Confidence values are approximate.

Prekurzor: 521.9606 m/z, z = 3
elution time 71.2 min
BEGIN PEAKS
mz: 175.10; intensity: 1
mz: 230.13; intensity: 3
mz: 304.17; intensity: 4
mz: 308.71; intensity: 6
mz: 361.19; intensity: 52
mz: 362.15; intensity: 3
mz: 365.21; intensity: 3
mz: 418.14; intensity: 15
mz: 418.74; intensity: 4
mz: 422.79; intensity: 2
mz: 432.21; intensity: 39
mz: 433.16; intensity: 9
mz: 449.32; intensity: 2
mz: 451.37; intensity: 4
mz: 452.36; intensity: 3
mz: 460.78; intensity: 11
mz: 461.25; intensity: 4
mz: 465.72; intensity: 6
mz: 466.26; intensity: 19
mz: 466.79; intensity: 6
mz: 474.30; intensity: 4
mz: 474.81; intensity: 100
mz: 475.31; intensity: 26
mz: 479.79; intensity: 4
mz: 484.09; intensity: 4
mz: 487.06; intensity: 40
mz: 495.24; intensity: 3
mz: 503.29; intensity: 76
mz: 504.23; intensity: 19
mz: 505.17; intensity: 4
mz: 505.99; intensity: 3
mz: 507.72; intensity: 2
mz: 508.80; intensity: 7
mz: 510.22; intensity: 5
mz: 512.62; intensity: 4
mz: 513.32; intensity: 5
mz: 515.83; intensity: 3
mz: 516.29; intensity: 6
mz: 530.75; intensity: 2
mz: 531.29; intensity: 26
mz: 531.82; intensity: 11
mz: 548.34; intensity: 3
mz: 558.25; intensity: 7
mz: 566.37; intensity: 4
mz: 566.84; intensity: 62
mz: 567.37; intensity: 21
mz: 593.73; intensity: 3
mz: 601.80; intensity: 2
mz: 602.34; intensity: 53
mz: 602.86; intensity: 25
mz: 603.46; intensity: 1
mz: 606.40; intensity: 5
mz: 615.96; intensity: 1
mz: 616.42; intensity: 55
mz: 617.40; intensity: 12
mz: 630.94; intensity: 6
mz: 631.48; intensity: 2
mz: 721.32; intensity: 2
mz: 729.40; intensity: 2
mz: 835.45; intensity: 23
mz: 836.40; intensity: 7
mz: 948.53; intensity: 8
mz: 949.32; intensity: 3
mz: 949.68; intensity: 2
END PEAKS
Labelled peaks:
175.10 → y1 +R
304.17 → y2 +E
361.19 → y3 +G
432.21 → y4 +A
503.29 → y5 +A
616.42 → y6 +L
308.71 → y6++
729.40 → y7 +L
365.21 → y7++
479.79 → y9++ +DN
606.40 → b3 +[+304.2071]-TTV
721.32 → b4 +D
835.45 → b5 +N
418.14 → b5++
948.53 → b6 +L
474.81 → b6++
531.29 → b7++ +L
566.84 → b8++ +A
602.34 → b9++ +A
630.94 → b10++ +G
466.26 → b6-H2O++ or b6-NH3++
362.15 → y3 iso1
433.16 → y4 iso1
504.23 → y5 iso1
617.40 → y6 iso1
836.40 → b5 iso1
Match: [+304.2071]-TTVDNLLAAGER
Est. probability: 0.99
Modified residues: a TMTpro tag on the N-terminus | Formula: C60[13C]7H115N17[15N]2O23 | Calculated monoisotopic mass: 1562.8589 Da | Mass error: +0.7 ppm | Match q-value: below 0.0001 | Protein match: Putative secreted protein (KY5_0672, A0A291Q1S5) | Organism: Streptomyces formicae | Precursor neutral mass: 1562.860 Da

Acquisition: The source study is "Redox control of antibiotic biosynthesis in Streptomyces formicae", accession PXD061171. This one is from Streptomyces formicae. Sample conditions: material: whole-cell biomass; medium: SFM agar; time: 5 days growth. Enzyme used for proteolysis: trypsin. The measurements used Orbitrap Eclipse as the mass spectrometer and CID for fragmentation. Fragments were measured at unit resolution, so match them within 0.5 m/z.